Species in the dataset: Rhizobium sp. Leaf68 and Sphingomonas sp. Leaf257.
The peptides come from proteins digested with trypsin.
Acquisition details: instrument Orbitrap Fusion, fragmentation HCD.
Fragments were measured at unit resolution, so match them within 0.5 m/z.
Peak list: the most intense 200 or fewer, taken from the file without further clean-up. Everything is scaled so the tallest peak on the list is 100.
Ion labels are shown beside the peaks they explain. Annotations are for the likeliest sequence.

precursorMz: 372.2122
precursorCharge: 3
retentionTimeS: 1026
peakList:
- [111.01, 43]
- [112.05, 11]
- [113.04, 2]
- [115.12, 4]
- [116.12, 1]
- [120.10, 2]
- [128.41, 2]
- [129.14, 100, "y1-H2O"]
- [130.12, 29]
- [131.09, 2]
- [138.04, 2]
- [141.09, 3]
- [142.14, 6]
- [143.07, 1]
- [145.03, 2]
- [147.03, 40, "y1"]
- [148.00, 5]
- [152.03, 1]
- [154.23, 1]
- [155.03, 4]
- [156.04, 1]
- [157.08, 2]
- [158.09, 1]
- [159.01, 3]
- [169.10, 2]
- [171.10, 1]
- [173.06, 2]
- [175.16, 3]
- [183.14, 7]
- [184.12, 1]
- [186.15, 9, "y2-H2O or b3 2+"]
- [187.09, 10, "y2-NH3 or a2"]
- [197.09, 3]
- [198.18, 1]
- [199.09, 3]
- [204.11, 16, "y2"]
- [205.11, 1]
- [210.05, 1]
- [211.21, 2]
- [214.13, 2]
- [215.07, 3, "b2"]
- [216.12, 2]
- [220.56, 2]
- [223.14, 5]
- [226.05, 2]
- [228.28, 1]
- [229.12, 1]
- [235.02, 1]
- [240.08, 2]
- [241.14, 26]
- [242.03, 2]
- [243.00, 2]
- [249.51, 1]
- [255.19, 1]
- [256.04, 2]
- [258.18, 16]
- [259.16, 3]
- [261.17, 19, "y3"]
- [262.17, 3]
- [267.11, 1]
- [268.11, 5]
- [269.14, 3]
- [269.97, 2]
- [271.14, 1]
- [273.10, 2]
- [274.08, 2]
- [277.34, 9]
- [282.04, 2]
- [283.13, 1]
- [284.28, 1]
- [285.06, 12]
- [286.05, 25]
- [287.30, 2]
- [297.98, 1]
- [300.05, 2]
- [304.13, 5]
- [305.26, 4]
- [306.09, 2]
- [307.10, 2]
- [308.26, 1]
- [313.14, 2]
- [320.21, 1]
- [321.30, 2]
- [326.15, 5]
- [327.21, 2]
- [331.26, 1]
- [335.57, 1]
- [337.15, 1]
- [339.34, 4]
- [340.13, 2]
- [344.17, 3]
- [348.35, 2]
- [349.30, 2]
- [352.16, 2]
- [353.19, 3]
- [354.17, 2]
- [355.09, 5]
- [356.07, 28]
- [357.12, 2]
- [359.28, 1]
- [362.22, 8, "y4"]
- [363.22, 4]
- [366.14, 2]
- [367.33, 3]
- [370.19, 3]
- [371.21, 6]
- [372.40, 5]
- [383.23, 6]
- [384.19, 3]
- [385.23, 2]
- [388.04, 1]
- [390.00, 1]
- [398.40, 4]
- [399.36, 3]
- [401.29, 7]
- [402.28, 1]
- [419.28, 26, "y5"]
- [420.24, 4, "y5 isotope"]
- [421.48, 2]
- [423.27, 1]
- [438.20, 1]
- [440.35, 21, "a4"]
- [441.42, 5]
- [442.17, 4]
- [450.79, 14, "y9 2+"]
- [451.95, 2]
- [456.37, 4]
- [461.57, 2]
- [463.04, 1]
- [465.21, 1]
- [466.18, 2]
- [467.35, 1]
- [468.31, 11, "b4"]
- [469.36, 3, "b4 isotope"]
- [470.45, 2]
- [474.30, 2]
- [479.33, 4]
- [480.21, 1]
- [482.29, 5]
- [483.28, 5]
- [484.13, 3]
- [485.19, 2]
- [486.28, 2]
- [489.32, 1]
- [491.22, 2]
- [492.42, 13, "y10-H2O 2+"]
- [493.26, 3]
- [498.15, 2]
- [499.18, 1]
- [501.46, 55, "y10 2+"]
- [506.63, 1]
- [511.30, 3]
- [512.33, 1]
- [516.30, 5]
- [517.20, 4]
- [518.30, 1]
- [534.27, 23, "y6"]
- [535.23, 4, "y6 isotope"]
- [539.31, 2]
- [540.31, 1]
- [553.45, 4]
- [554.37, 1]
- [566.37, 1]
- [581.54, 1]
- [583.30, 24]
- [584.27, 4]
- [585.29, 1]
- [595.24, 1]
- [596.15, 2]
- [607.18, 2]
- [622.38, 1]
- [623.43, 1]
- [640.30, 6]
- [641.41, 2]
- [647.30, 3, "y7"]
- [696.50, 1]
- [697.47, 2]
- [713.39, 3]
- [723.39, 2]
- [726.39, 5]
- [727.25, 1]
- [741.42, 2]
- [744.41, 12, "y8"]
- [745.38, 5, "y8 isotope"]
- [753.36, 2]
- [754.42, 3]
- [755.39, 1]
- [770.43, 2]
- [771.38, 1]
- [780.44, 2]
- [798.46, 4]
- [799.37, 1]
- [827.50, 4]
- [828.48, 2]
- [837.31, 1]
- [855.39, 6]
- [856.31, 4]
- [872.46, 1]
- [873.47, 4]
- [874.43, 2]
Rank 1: ITRPIN(+0.98)GTGGK 0.99
Mods: deamidation on N6
Chemical formula: C47H83N15O16
Calculated mass: 1113.6142 Da
Error: +0.5 ppm